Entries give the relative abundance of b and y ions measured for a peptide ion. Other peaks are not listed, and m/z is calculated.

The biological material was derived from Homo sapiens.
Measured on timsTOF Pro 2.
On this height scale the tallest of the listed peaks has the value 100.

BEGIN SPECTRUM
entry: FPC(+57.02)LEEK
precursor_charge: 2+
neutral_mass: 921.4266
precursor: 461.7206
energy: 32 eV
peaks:
405.198 = 38 y3
518.243 = 57 b4
518.282 = 100 y4
678.313 = 61 y5
775.365 = 77 y6
END SPECTRUM

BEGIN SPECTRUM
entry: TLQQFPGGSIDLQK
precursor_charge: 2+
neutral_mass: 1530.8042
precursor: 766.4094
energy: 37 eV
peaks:
275.171 = 100 y2
471.256 = 51 b4
503.282 = 33 y4
618.325 = 33 b5
817.441 = 97 y8
914.494 = 55 y9
1061.563 = 40 y10
1189.621 = 44 y11
1257.647 = 30 b12
1317.680 = 50 y12
END SPECTRUM

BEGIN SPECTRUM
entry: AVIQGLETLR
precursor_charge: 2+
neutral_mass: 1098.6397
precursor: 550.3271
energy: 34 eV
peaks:
389.251 = 34 y3
518.293 = 40 y4
631.377 = 43 y5
688.399 = 100 y6
816.457 = 33 y7
929.541 = 33 y8
END SPECTRUM

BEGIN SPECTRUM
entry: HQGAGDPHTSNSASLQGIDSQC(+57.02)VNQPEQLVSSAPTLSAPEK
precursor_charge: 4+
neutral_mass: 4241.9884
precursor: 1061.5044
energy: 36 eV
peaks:
276.155 = 71 y2
373.208 = 20 y3
421.735 = 98 y8++
444.245 = 50 y4
531.277 = 98 y5
544.285 = 94 y11++
566.232 = 40 b6
593.819 = 84 y12++
630.771 = 81 b13++
650.361 = 81 y13++
674.287 = 59 b14++
714.391 = 100 y14++
745.409 = 87 y7
794.859 = 54 b16++
827.438 = 63 y16++
842.462 = 54 y8
891.468 = 48 y17++
913.499 = 55 y9
980.941 = 70 b20++
1000.531 = 32 y10
1044.970 = 43 b21++
1087.563 = 24 y11
1174.520 = 52 b23++
1186.631 = 96 y12
1231.541 = 64 b24++
1243.097 = 42 y23++
1295.570 = 63 b25++
END SPECTRUM

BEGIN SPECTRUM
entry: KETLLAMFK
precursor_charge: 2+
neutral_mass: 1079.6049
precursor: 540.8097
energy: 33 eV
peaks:
294.181 = 76 y2
425.222 = 73 y3
496.259 = 69 y4
585.361 = 100 b5
656.398 = 41 b6
722.427 = 25 y6
787.438 = 75 b7
823.475 = 42 y7
952.517 = 51 y8
END SPECTRUM

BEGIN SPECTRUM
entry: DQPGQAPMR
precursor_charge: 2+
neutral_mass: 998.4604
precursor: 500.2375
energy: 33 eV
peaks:
398.167 = 26 b4
474.249 = 37 y4
659.329 = 100 y6
694.315 = 49 b7
756.382 = 48 y7
825.356 = 42 b8
884.441 = 62 y8
END SPECTRUM

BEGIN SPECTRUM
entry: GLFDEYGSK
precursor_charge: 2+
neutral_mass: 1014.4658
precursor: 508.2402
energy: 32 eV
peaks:
234.145 = 63 y2
291.166 = 33 y3
454.230 = 58 y4
583.272 = 36 y5
698.299 = 100 y6
845.368 = 58 y7
END SPECTRUM

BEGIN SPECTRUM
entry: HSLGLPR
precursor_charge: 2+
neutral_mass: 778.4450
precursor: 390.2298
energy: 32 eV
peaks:
225.098 = 93 b2
338.182 = 62 b3
385.256 = 100 y3
395.204 = 60 b4
442.277 = 91 y4
555.361 = 60 y5
END SPECTRUM

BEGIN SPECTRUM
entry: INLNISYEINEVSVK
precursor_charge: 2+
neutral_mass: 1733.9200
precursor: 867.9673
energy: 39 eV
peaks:
341.218 = 90 b3
432.282 = 29 y4
455.261 = 8 b4
568.345 = 35 b5
655.377 = 47 b6
675.367 = 20 y6
917.494 = 58 y8
1167.589 = 100 y10
END SPECTRUM